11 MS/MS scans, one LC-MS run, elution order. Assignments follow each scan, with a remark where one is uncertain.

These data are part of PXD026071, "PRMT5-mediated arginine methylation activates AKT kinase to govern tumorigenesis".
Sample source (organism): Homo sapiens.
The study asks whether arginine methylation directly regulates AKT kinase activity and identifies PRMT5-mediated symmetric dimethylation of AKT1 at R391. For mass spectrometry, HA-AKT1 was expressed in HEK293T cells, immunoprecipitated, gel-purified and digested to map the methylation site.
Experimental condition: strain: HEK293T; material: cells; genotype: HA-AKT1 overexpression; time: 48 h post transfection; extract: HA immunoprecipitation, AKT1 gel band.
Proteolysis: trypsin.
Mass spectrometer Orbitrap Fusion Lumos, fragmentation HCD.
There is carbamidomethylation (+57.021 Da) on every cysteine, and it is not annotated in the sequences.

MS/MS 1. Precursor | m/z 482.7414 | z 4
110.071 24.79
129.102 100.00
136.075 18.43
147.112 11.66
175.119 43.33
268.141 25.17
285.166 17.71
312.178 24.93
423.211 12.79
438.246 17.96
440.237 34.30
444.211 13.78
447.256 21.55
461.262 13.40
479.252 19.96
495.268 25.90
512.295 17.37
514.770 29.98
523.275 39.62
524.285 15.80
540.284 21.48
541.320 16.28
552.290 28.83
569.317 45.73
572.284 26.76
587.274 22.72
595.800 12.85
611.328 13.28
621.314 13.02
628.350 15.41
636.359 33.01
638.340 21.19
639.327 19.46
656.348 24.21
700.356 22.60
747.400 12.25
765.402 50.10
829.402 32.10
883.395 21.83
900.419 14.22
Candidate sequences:
#1 QRLGGGSEDAKEIM[Oxidation]QHR 99%
Mods: oxidation on M14 | Bond coverage: 13 of 16 | Protein match: RAC-alpha serine/threonine-protein kinase (AKT1, P31749) | Protein's organism: Homo sapiens | Observed mass: 1926.936 Da
Ion assignments: imm H = 110.071, y1 = 175.119, b2-NH3 = 268.141, b2 = 285.166, y2 = 312.178, y3-NH3 = 423.211, b4-NH3 = 438.246, y3 = 440.237, EDAK internal = 444.211, y7^2 = 479.252, b5-NH3 = 495.268, b5 = 512.295, y8^2 = 514.770, y4-CH4SO = 523.275, y9-CH4SO^2 = 540.284, a6 = 541.320, b6-NH3 = 552.290, b6 = 569.317, y9^2 = 572.284, y4 = 587.274, a7 = 628.350, y5-CH4SO = 636.359, b7-H2O = 638.340, b7-NH3 = 639.327, b7 = 656.348, y5 = 700.356, y6-CH4SO = 765.402, y6 = 829.402, b9-NH3 = 883.395, b9 = 900.419

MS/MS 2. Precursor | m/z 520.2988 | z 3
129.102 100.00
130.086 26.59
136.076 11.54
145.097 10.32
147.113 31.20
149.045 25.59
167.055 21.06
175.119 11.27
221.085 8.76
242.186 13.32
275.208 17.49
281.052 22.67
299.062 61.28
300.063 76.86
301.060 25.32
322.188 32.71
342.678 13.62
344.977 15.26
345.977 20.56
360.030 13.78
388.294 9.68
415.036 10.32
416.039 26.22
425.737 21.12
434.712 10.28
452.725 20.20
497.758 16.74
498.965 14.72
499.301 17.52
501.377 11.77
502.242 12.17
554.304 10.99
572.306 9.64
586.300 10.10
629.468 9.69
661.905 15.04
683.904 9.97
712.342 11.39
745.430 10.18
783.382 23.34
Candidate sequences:
#1 ATGRYYAM[Oxidation]KILKK 99%
Mods: oxidation on M8 | Bond coverage: 7 of 12 | Protein match: RAC-alpha serine/threonine-protein kinase (AKT1, P31749) | Protein's organism: Homo sapiens | Observed mass: 1557.875 Da
Ion assignments: y1-H2O = 129.102, y1-NH3 = 130.086, imm Y = 136.076, a2 = 145.097, y1 = 147.113, y2 = 275.208, y3 = 388.294, prec-CH4SO^3 = 498.965, prec-CH4SO^3 M+1 = 499.301, y4 = 501.377, b10^2 = 586.300, y5 = 629.468, b6 = 712.342, b7 = 783.382

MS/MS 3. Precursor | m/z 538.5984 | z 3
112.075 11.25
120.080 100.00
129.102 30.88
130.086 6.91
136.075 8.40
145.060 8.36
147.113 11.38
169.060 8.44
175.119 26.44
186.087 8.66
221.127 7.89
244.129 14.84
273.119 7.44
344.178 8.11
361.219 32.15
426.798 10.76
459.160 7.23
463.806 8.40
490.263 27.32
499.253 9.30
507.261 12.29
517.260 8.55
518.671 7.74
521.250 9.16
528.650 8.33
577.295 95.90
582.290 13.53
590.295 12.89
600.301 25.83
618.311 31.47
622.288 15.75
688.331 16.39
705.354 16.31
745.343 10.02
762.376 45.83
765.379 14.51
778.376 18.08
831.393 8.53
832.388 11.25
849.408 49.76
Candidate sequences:
#1 KDSVSTFSGQSESVR 99%
Mods: none | Bond coverage: 10 of 14 | Protein match: GATOR2 complex protein WDR24 (WDR24, Q96S15) | Protein's organism: Homo sapiens | Observed mass: 1612.773 Da
Ion assignments: imm F = 120.080, SG internal = 145.060, y1 = 175.119, GQ internal = 186.087, b2 = 244.129, SGQ internal = 273.119, y6-H2O^2 = 344.178, y3 = 361.219, y4 = 490.263, b5-H2O = 499.253, b5 = 517.260, y5 = 577.295, b6-H2O = 600.301, b6 = 618.311, y6-NH3 = 688.331, y6 = 705.354, y7-NH3 = 745.343, y7 = 762.376, b7 = 765.379, y8-H2O = 831.393, y8-NH3 = 832.388, y8 = 849.408

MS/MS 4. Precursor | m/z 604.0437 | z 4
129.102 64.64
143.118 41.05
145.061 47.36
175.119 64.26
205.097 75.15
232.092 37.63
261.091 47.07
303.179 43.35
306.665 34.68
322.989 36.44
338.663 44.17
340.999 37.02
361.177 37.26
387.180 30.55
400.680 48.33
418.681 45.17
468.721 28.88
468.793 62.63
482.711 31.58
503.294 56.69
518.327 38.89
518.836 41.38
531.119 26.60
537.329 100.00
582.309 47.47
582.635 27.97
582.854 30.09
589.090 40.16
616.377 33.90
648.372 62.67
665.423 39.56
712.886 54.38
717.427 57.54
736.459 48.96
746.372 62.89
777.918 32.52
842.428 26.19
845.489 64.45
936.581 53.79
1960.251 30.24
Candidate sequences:
#1 SGSPSDNSGAEEMEVSLAKPKHR 99%
Mods: none | Bond coverage: 11 of 22 | Protein match: RAC-alpha serine/threonine-protein kinase (AKT1, P31749) | Protein's organism: Homo sapiens | Observed mass: 2412.146 Da
Ion assignments: b2 = 145.061, y1 = 175.119, b3 = 232.092, y8^2 = 468.793, y9^2 = 518.327, y4 = 537.329, y10^2 = 582.854, y11^2 = 648.372, y5 = 665.423, y12^2 = 712.886, y6 = 736.459, y8 = 936.581

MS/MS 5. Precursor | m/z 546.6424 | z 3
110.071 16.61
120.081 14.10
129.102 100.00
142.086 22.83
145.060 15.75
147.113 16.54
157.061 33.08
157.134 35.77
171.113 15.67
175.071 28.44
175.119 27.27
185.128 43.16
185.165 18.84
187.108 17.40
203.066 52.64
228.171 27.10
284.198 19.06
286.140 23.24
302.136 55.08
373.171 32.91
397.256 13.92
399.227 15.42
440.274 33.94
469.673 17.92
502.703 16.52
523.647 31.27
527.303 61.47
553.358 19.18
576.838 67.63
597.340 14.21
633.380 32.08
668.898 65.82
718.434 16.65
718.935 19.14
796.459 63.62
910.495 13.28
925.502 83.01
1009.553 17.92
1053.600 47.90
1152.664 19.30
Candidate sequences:
#1 SDVAIVKEGWLHKR 99%
Mods: none | Bond coverage: 10 of 13 | Protein match: RAC-alpha serine/threonine-protein kinase (AKT1, P31749) | Protein's organism: Homo sapiens | Observed mass: 1636.905 Da
Ion assignments: imm H = 110.071, AI-CO internal = 157.134, VA internal = 171.113, a2 = 175.071, y1 = 175.119, AI internal = 185.128, b2 = 203.066, VK internal = 228.171, VAI internal = 284.198, DVA internal = 286.140, b3 = 302.136, b4 = 373.171, DVAI internal = 399.227, y3 = 440.274, y8^2 = 527.303, y4 = 553.358, y9^2 = 576.838, y10^2 = 633.380, y11^2 = 668.898, y12^2 = 718.434, y12^2 M+1 = 718.935, y6 = 796.459, y7 = 925.502, y8 = 1053.600, y9 = 1152.664

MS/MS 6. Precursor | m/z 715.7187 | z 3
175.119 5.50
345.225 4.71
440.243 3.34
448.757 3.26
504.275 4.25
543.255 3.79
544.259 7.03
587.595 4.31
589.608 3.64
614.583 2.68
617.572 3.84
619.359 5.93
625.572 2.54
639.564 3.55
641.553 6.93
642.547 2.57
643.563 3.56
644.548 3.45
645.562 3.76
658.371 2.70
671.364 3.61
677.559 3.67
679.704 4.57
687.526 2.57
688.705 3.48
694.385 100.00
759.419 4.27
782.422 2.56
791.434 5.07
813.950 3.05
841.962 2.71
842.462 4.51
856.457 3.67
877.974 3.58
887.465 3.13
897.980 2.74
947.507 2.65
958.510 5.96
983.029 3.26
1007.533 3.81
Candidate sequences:
#1 VARELGRNQVAQTWTM[Oxidation]LR 60%
Observed mass: 2144.134 Da
Ion assignments: y1 = 175.119, b8-NH3^2 = 440.243, b8^2 = 448.757, b9-NH3^2 = 504.275, y5-CH4SO = 658.371, prec-CH4SO^3 = 694.385, y6-CH4SO = 759.419, y8-CH4SO = 958.510, b9-NH3 = 1007.533

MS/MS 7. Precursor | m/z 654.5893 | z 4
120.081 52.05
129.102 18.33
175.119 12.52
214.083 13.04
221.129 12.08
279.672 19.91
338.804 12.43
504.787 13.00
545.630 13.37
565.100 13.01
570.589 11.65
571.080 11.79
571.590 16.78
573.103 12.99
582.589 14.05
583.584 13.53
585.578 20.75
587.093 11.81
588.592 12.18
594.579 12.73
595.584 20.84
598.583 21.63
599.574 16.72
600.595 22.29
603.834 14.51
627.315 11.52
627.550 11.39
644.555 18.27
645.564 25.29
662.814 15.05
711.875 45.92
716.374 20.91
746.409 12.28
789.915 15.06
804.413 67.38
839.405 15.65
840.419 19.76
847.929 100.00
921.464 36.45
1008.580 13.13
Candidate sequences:
#1 RKDSVSTFSGQSESVRDVQFSIR 60%
Observed mass: 2614.328 Da
Ion assignments: imm F = 120.081, y1 = 175.119, y10^2 = 603.834, y12^2 = 711.875, y14^2 = 804.413, y15^2 = 847.929

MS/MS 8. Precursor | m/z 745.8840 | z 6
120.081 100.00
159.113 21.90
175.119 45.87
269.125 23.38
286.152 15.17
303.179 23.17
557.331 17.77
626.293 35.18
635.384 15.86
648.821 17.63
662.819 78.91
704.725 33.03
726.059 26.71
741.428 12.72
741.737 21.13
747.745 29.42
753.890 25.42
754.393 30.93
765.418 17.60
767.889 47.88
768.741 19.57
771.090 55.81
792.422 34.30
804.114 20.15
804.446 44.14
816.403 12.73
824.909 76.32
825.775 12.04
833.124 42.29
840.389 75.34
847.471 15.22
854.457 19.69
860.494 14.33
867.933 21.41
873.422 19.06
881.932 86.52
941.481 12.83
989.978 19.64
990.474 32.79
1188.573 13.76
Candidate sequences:
#1 ERPQDVDQREAPLNNFSVAQCQLM[Oxidation]KTERPRPNTFIIR 90%
Mods: oxidation on M24 | Bond coverage: 14 of 36 | Protein match: RAC-alpha serine/threonine-protein kinase (AKT1, P31749) | Protein's organism: Homo sapiens | Observed mass: 4469.260 Da
Ion assignments: imm F = 120.081, y1 = 175.119, b2-NH3 = 269.125, b2 = 286.152, y9^2 = 557.331, b5 = 626.293, y10^2 = 635.384, b11^2 = 662.819, y17^3 = 726.059, y12-H2O^2 = 741.428, b13^2 = 767.889, y18^3 = 768.741, y19^3 = 792.422, b14-NH3^2 = 816.403, b14^2 = 824.909, b7 = 840.389, y21^3 = 854.457, b15-NH3^2 = 873.422, b15^2 = 881.932, b17-H2O^2 = 989.978, b17-NH3^2 = 990.474

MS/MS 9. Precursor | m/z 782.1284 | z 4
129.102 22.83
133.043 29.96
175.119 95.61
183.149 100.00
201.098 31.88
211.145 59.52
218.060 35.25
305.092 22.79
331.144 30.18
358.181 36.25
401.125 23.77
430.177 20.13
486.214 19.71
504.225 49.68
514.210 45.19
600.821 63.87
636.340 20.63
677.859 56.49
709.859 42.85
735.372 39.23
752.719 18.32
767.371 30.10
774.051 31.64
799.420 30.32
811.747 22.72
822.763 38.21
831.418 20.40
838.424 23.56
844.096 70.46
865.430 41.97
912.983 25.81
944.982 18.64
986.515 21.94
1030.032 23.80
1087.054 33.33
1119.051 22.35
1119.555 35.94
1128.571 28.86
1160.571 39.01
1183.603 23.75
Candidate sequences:
#1 GGSCGLPLM[Oxidation]NSFNLKDM[Oxidation]APGLGSETRLDR 90%
Mods: oxidation on M9 and oxidation on M17 | Bond coverage: 9 of 28 | Protein match: GATOR2 complex protein WDR24 (WDR24, Q96S15) | Protein's organism: Homo sapiens | Observed mass: 3124.484 Da
Ion assignments: imm C(cam) = 133.043, y1 = 175.119, GSC internal = 305.092, CGL internal = 331.144, PLM[Oxidation] internal = 358.181, b5-H2O = 401.125, b6-H2O = 514.210, y11^2 = 600.821, y12^2 = 636.340, y13-CH4SO^2 = 677.859, y13^2 = 709.859, y14-CH4SO^2 = 735.372, y14^2 = 767.371, y15-CH4SO^2 = 799.420, y15^2 = 831.418, y23^3 = 865.430, y17-CH4SO^2 = 912.983, y17^2 = 944.982, y20-CH4SO^2 = 1087.054, y20^2 = 1119.051, y20^2 M+1 = 1119.555, y11-NH3 = 1183.603

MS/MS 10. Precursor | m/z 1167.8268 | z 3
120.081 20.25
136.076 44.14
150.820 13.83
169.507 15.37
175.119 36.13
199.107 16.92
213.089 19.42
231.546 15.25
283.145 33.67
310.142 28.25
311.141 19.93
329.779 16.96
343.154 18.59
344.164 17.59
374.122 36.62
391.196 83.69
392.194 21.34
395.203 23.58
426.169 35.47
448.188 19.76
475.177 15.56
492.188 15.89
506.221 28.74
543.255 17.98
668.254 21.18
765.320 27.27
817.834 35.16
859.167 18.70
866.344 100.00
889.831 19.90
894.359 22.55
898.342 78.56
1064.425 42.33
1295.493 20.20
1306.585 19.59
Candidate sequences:
#1 YFDEEFTAQM[Oxidation]ITITPPDQDDSM[Oxidation]ECVDSER 90%
Mods: oxidation on M10 and oxidation on M22 | Bond coverage: 8 of 28 | Protein match: RAC-alpha serine/threonine-protein kinase (AKT1, P31749) | Protein's organism: Homo sapiens | Observed mass: 3500.459 Da
Ion assignments: imm F = 120.081, imm Y = 136.076, y1 = 175.119, TP internal = 199.107, PD internal = 213.089, a2 = 283.145, PPD internal = 310.142, b2 = 311.141, DEE internal = 374.122, y3 = 391.196, b3 = 426.169, TAQM[Oxidation] internal = 448.188, y4 = 506.221, PPDQDD internal = 668.254, y6 = 765.320, y15-CH4SO^2 = 866.344, y15-NH3^2 = 889.831, y7 = 894.359, y15^2 = 898.342

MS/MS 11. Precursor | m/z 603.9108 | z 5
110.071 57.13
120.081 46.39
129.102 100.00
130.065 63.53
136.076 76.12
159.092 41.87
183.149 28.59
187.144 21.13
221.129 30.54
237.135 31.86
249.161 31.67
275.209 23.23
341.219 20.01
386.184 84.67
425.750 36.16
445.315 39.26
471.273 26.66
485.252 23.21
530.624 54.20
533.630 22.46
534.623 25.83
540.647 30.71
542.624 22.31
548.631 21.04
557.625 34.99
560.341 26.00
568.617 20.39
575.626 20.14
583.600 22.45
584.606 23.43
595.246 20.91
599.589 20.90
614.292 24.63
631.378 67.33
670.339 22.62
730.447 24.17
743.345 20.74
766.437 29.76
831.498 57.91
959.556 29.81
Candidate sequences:
#1 TFHVETPEEREEWTTAIQTVADGLKK 90%
Mods: none | Bond coverage: 11 of 25 | Protein match: RAC-alpha serine/threonine-protein kinase (AKT1, P31749) | Protein's organism: Homo sapiens | Observed mass: 3014.518 Da
Ion assignments: imm H = 110.071, imm F = 120.081, y1-H2O = 129.102, imm W = 159.092, a2 = 221.129, HV internal = 237.135, y2 = 275.209, b3 = 386.184, y4 = 445.315, y9-H2O^2 = 471.273, b4 = 485.252, y5 = 560.341, b5 = 614.292, y6 = 631.378, y7 = 730.447, y14^2 = 766.437, y8 = 831.498, y9 = 959.556